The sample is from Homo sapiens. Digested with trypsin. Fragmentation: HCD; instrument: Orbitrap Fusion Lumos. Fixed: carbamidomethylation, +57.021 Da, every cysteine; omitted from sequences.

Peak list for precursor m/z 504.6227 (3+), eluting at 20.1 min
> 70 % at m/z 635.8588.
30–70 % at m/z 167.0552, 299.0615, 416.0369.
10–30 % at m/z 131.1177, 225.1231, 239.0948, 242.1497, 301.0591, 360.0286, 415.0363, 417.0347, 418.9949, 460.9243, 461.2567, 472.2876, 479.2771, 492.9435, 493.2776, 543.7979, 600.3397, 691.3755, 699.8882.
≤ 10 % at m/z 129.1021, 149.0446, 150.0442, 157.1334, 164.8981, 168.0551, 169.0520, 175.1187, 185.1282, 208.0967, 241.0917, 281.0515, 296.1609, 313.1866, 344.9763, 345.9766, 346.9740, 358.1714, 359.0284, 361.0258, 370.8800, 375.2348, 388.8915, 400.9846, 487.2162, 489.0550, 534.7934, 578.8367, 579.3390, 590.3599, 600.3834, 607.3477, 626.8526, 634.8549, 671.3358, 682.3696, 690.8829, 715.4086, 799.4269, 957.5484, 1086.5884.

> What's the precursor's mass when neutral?
The calculation (m/z − 1.00728) × 3 returns 1510.846 Da.

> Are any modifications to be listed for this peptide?
Yes, the following: a diglycine remnant of ubiquitin on K6.

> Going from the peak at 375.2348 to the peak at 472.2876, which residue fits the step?
The peaks are 97.0528 apart, matching proline (P) with residue mass 97.0528.

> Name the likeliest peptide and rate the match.
LQALEK[+114.0429]DKPSLR
How sure: confident, 99%
Other possibilities: none

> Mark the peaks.
157.1334,int(AL-CO)
175.1187,y1
185.1282,int(AL)
225.1231,b2-NH3
242.1497,b2
296.1609,b3-NH3
313.1866,b3
358.1714,int(K[+114.0429]D)
375.2348,y3
472.2876,y4
479.2771,y7^2
487.2162,int(EK[+114.0429]D)
534.7934,y8-H2O^2
543.7979,y8^2
600.3397,y9^2
600.3834,y5
626.8526,y10-H2O^2
635.8588,y10^2
690.8829,y11-H2O^2
691.3755,y11-NH3^2
699.8882,y11^2
715.4086,y6
957.5484,y7
1086.5884,y8

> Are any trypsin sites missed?
No missed sites.